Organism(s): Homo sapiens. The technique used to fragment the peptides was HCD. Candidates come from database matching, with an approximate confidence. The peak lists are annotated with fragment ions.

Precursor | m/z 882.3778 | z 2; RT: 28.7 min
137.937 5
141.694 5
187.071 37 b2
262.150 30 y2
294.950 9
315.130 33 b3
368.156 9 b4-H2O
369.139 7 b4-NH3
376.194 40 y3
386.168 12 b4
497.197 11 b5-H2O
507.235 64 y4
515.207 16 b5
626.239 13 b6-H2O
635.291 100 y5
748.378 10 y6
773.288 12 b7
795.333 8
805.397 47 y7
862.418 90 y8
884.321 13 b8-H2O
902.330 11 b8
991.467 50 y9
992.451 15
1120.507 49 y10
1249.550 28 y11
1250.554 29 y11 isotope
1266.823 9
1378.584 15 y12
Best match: GEQAEEEEGGIQMNSR
Estimated probability: 0.99
Modified residues: none; Elemental formula: C68H110N22O31S; Monoisotopic mass: 1762.7428 Da; Taxon: Homo sapiens